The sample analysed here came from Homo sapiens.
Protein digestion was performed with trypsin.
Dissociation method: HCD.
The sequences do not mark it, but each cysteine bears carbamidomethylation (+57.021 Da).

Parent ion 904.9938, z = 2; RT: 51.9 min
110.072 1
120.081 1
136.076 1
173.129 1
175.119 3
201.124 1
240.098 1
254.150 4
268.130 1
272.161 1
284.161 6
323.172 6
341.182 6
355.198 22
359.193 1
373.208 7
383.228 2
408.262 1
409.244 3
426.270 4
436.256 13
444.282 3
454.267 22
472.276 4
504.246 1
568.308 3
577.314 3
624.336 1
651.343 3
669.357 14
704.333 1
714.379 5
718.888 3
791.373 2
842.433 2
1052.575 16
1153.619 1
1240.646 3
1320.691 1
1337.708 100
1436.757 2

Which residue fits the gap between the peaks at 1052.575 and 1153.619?
The residue matching the gap of 101.044 is threonine (T), residue mass 101.048.

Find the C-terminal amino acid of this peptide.
Arginine, R.

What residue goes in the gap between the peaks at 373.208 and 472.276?
The gap comes to 99.068. The residue that fits is valine (V), residue mass 99.068.

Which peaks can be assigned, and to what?
173.13  int. SI-CO
175.12  y1
201.12  int. SI
254.15  b3-H2O
272.16  b3
284.16  int. VPS
355.20  b4-H2O
373.21  b4
436.26  int. PIQP
444.28  a5
454.27  b5-H2O
472.28  b5
504.25  y4
568.31  y10-H2O++
577.31  y10++
624.34  int. PSTPIQ
669.36  y12++
714.38  y6
718.89  y13++
842.43  y7
1052.58  y9
1153.62  y10
1240.65  y11
1320.69  y12-NH3
1337.71  y12

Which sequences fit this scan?
* ASITVPSTPIQPIAEER, probability 0.99

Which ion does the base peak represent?
m/z 1337.708: y12, the last 12 residues (PSTPIQPIAEER), charge 1+.

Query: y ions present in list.
y1, y4, y6, y7, y9, y10, y11, y12 and y13.

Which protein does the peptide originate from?
Ciliogenesis and planar polarity effector 1 (CPLANE1, Q9H799), residues 2378 to 2394.

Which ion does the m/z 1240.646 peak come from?
The annotation at m/z 1240.646 is y11, which stands for the last 11 residues (STPIQPIAEER), charge 1+.